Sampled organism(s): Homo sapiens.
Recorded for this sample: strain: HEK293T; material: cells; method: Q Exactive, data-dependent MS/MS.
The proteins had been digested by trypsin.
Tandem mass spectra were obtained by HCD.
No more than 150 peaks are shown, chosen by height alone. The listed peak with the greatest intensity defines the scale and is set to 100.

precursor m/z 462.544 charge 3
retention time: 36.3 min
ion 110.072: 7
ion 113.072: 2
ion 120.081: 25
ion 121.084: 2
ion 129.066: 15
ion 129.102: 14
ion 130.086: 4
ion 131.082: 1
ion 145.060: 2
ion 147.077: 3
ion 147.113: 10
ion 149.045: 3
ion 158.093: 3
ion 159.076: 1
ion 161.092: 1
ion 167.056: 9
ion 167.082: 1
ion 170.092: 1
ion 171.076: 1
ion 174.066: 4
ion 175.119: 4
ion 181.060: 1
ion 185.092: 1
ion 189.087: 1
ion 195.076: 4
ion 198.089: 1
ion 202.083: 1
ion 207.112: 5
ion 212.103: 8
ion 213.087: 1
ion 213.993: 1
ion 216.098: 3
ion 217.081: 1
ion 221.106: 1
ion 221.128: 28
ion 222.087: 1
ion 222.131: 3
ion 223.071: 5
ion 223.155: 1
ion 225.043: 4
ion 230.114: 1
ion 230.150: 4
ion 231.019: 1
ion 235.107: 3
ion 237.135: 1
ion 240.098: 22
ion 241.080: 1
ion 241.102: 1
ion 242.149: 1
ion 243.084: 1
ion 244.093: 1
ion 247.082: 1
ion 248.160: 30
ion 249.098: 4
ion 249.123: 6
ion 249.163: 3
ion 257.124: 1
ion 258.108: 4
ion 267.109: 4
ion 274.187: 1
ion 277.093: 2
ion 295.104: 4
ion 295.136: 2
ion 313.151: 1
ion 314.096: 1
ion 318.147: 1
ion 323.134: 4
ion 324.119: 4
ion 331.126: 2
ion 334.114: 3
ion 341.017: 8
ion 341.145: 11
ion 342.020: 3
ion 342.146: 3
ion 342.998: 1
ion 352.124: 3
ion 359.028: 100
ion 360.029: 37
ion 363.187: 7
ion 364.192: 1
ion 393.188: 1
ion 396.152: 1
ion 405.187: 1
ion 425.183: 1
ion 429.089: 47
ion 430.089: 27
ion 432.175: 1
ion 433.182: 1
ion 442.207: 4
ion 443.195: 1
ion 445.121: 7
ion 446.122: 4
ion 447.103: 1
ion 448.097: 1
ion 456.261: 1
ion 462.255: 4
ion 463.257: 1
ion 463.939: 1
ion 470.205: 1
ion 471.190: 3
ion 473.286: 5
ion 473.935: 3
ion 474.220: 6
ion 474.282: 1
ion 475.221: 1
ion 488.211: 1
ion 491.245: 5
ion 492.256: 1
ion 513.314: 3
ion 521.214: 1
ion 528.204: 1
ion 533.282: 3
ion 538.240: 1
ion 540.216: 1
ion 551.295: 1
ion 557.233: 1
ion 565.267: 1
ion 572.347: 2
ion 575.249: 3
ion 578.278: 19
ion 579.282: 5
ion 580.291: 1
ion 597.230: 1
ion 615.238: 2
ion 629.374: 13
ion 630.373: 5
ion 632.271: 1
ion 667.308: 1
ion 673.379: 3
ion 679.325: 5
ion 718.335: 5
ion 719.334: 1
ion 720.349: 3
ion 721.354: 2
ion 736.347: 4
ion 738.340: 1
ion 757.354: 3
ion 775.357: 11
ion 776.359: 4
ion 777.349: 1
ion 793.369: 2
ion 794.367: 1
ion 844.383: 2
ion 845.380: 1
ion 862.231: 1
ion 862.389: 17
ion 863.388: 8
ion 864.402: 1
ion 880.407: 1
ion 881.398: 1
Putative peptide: EQTFSGGTSQDTK
Confidence: near certain
Mods: none
Molecular formula: C56H88N16O25
Monoisotopic mass: 1384.6107 Da
Backbone bonds with an ion: 10 of 12
Precursor neutral mass: 1384.610 Da
Residues whose order the peaks leave open: E1-Q2, T3-F4
Assigned peaks: y1+ (147.113), y2+ (248.160), y3+ (363.187), y4+ (491.245), y5+ (578.278), y6+ (679.325), y7+ (736.347), y8+ (793.369), y9+ (880.407), b2+ (258.108), y1-H2O+ (129.102), y1-NH3+ (130.086), y2-H2O+ (230.150), y4-NH3+ (474.220), y7-H2O+ (718.335), y8-H2O+ (775.357), y9-H2O+ (862.389), b2-H2O+ (240.098), b2-NH3+ (241.080), b3-H2O+ (341.145), b4-H2O+ (488.211), b5-H2O+ (575.249), b6-H2O+ (632.271), a2+ (230.114), int GGT-H2O (198.089), int SGG (202.083), int GGT (216.098), int SQD (331.126), int TSQD (432.175), imm(F) (120.081), imm(F) isotope (121.084), b2-H2O+ isotope (241.102), y2+ isotope (249.163), b3-H2O+ isotope (342.146), y3+ isotope (364.192), y4-NH3+ isotope (475.221), y5+ isotope (579.282), y7-H2O+ isotope (719.334), y8-H2O+ isotope (776.359), y8+ isotope (794.367), y9-H2O+ isotope (863.388)